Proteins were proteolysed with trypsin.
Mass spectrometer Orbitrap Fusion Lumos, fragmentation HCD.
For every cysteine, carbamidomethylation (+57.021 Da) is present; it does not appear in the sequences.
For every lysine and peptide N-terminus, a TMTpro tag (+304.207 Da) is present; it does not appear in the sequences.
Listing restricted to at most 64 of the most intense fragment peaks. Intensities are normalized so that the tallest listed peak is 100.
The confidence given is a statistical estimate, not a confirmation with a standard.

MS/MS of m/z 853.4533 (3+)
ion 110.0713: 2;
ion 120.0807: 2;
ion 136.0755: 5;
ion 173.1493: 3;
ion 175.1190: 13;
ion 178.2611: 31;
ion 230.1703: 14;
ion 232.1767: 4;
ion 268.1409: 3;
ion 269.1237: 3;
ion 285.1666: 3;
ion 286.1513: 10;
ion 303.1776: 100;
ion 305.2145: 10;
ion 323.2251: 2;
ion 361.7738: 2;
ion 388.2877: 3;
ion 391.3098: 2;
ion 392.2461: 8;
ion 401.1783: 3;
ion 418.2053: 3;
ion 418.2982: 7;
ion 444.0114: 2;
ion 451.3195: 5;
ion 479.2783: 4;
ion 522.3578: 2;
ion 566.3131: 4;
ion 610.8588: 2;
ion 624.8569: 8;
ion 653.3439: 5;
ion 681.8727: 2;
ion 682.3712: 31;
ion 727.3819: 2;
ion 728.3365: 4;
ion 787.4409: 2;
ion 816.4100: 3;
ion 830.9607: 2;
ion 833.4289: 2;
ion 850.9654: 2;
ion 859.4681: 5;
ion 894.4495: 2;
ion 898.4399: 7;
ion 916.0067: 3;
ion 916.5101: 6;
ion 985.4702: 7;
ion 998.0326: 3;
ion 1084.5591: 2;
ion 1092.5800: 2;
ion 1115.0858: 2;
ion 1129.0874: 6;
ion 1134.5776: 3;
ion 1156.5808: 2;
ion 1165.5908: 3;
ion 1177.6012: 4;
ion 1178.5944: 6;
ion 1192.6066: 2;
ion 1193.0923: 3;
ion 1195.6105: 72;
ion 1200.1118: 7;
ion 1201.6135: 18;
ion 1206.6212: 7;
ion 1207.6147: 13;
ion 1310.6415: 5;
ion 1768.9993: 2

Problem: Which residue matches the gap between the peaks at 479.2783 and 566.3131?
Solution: The residue matching the gap of 87.0348 is serine (S), residue mass 87.0320.

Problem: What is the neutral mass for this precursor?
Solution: The m/z less the proton mass (1.00728), all multiplied by 3, is 2557.338 Da.

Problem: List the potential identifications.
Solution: SSSSYKDPLSGLYFDQR
Match confidence: 99%

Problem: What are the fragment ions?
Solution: 175.1190 -> y(1) | 303.1776 -> y(2) | 418.2053 -> y(3) | 728.3365 -> y(5) | 898.4399 -> y(7) | 985.4702 -> y(8) | 1195.6105 -> y(10) | 1310.6415 -> y(11) | 392.2461 -> b(1) | 479.2783 -> b(2) | 566.3131 -> b(3) | 653.3439 -> b(4) | 816.4100 -> b(5) | 624.8569 -> b(6)(2+) | 682.3712 -> b(7)(2+) | 787.4409 -> b(9)(2+) | 830.9607 -> b(10)(2+) | 859.4681 -> b(11)(2+) | 916.0067 -> b(12)(2+) | 1192.6066 -> b(16)(2+) | 285.1666 -> y(2)-H2O | 286.1513 -> y(2)-NH3 | 401.1783 -> y(3)-NH3 | 1177.6012 -> y(10)-H2O | 1178.5944 -> y(10)-NH3 | 120.0807 -> Imm-F | 136.0755 -> Imm-Y | 305.2145 -> whole tag | 916.5101 -> b(12)(2+) 13C

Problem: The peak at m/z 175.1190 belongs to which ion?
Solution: m/z 175.1190: y(1), the last residue (R), charge 1+.

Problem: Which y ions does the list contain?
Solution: y1, y2, y3, y5, y7, y8, y10 and y11.

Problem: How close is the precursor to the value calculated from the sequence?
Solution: Computed m/z 853.4509, giving +2.8 ppm error.